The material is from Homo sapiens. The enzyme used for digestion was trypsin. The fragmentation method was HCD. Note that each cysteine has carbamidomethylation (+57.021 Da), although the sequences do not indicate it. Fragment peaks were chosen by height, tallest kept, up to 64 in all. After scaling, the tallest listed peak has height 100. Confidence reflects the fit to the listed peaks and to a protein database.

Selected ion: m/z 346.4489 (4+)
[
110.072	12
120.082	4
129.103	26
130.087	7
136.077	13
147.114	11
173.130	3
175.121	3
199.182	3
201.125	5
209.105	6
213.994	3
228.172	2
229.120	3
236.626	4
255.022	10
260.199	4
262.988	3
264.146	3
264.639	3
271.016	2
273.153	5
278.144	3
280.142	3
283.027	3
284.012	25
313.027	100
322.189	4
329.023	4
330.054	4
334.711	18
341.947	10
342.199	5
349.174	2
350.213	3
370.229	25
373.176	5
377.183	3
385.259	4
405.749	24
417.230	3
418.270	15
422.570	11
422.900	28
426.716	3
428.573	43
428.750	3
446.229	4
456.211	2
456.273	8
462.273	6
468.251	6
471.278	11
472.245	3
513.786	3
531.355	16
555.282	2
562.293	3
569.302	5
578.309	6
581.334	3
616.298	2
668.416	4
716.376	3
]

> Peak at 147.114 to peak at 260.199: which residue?
Observed difference: 113.085. Matching residue: leucine or isoleucine (L/I). Residue mass: 113.084.

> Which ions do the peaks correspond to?
428.573 -> y12+++; 129.103 -> y1-H2O; 370.229 -> y7++; 405.749 -> y8++; 334.711 -> y6++; 531.355 -> y5; 418.270 -> y4; 110.072 -> immonium H; 147.114 -> y1; 341.947 -> precursor-H2O++++; 456.273 -> y9++; 130.087 -> y1-NH3; 578.309 -> y11++; 209.105 -> internal AH; 201.125 -> y4-NH3++; 373.176 -> internal KED; 342.199 -> precursor-H2O++++ isotope; 569.302 -> y11-H2O++; 322.189 -> internal AHI; 260.199 -> y2; 668.416 -> y6; 236.626 -> b4++; 280.142 -> internal AAH; 278.144 -> b5-H2O++; 472.245 -> b4; 426.716 -> b8++; 513.786 -> y10++; 562.293 -> b11++; 228.172 -> b2; 555.282 -> b5-H2O

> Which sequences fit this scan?
VKEDTAAHIASLK
Est. probability: 0.99

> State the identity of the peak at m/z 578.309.
m/z 578.309 represents y11++, namely the last 11 residues (EDTAAHIASLK), charge 2+.

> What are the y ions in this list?
y1, y2, y4, y5, y6, y7, y8, y9, y10, y11 and y12.

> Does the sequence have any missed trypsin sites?
1, on the C-terminal side of K2.